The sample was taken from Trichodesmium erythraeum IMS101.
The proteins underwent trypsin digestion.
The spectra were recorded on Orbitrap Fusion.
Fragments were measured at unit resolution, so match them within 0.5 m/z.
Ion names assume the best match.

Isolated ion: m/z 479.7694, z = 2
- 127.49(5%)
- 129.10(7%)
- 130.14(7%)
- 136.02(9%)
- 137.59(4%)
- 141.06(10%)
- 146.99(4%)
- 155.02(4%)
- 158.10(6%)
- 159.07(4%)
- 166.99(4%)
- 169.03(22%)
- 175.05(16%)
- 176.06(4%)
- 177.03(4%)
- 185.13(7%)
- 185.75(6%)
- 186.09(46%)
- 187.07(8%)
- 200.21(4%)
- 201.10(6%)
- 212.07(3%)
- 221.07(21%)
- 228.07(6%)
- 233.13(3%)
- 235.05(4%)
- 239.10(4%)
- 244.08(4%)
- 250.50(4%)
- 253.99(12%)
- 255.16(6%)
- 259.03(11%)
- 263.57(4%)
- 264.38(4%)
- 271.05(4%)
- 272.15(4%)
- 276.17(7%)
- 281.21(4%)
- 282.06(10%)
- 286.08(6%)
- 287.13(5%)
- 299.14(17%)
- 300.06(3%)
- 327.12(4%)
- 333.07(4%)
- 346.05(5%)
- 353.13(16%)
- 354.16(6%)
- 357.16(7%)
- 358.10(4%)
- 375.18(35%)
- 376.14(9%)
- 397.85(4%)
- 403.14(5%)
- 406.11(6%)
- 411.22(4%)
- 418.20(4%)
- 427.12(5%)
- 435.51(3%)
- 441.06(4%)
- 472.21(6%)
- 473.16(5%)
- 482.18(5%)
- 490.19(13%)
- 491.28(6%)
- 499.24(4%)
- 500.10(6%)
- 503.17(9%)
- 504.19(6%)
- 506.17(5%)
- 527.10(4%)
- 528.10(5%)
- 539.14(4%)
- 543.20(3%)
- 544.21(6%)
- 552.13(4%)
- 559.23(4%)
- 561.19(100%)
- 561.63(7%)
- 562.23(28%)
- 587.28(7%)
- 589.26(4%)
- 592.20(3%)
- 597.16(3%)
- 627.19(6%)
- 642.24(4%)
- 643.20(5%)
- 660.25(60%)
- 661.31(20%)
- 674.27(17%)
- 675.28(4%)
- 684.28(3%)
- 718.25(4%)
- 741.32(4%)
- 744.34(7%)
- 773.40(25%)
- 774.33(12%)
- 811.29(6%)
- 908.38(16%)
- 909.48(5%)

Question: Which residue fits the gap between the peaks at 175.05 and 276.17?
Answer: The distance between the peaks is 101.12, which fits the residue mass of threonine (T), 101.05.

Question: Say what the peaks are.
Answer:
y1	175.05
y2	276.17
y3	375.18
y4	490.19
y5	561.19
y6	660.25
y7	773.40
b2	186.09
b3	299.14
y2-NH3	259.03
y3-H2O	357.16
y4-H2O	472.21
y5-H2O	543.20
y5-NH3	544.21
b2-NH3	169.03
b3-NH3	282.06
y3 13C	376.14
y4 13C	491.28
y6 13C	661.31
y7 13C	774.33

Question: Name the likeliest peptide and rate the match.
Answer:
1. ANLVADVTR 99%

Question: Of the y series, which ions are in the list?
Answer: y1, y2, y3, y4, y5, y6 and y7.